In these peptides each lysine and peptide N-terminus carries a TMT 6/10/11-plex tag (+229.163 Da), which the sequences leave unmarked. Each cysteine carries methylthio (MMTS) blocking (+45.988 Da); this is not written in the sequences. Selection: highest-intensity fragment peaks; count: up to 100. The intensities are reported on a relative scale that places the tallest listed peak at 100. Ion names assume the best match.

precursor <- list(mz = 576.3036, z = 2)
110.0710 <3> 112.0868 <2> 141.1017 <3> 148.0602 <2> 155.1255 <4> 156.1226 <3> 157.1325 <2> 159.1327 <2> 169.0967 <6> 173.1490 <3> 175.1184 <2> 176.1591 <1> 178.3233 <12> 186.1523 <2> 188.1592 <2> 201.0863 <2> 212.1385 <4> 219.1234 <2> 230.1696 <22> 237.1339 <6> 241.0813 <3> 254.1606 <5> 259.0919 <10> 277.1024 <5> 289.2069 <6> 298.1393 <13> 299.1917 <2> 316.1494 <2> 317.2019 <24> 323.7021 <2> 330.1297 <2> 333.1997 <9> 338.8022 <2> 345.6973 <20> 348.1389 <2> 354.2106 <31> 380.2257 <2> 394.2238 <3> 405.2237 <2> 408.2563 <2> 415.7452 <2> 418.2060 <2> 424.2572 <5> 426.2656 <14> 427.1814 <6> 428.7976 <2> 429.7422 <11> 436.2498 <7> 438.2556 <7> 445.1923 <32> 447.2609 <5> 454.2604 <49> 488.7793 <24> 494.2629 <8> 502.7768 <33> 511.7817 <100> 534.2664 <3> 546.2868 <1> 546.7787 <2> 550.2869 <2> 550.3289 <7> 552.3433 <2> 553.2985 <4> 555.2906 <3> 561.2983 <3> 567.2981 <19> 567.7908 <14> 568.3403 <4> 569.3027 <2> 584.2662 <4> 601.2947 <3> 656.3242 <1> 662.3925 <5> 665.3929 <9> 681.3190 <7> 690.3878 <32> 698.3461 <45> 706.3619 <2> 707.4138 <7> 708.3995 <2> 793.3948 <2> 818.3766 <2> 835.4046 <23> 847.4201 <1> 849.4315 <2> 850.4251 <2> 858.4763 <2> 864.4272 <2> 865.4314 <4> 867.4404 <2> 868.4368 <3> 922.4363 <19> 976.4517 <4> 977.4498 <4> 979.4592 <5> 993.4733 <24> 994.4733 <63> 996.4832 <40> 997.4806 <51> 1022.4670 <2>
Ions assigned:
148.0602	y1 +E
277.1024	y2 +E
348.1389	y3 +A
445.1923	y4 +P
601.2947	y5 +R
698.3461	y6 +P
835.4046	y7 +H
418.2060	y7^2+
317.2019	b1 +S
454.2604	b2 +H
707.4138	b4 +PR
354.2106	b4^2+
438.2556	b6^2+ +PA
502.7768	b7^2+ +E
259.0919	y2-H2O
330.1297	y3-H2O
427.1814	y4-H2O
584.2662	y5-NH3
681.3190	y6-NH3
818.3766	y7-NH3
436.2498	b2-H2O
690.3878	b4-NH3
345.6973	b4-NH3^2+
394.2238	b5-NH3^2+
858.4763	b6-NH3
429.7422	b6-NH3^2+
494.2629	b7-NH3^2+
289.2069	a1
426.2656	a2
567.2981	precursor-H2O^2+
567.7908	precursor-NH3^2+
141.1017	internal PA-CO
169.0967	internal PA
201.0863	internal AE
254.1606	internal PR
298.1393	internal PAE
110.0710	immonium H
112.0868	immonium R-NH3
230.1696	tag ion
Peptide: SHPRPAEE
P(correct): 99%
Other possibilities: -
Calculated monoisotopic mass: 1150.5934 Da; Backbone bonds with an ion: 7 of 7; Source protein: Titin (Ttn, A2ASS6); Location: 34081-34088; Species: Mus musculus; Cleavage: one end was not made by the enzyme; Residues whose order the peaks leave open: none

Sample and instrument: The sample was taken from Mus musculus. Experimental condition: strain: C57BL/6J; material: quadriceps muscle; extract: TiO2 phosphopeptide enrichment (acetyl-lysine flow-through); sex: female; mixed groups: young, aged, aged + Corylin, pooled reference. Digestion of the proteins employed trypsin. Spectra from Orbitrap Fusion Lumos.